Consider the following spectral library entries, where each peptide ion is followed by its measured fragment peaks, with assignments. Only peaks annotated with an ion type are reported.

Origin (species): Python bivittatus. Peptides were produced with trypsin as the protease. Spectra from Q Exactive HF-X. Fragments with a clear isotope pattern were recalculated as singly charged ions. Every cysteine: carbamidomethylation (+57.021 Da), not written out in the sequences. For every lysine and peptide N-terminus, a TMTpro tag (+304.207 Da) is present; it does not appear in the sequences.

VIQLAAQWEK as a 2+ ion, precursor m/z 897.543
305.214 49 tag ion
376.288 33 a1+
404.282 85 b1+
451.320 100 y1+
517.367 44 b2+
580.363 32 y2+
645.425 50 b3+
758.509 39 b4+
766.441 42 y3+
829.547 48 b5+
894.501 20 y4+
900.583 31 b6+
965.537 34 y5+
1028.641 31 b7+
1036.575 35 y6+
1149.659 18 y7+
1277.720 13 y8+
1390.802 20 y9+
Probability: 99%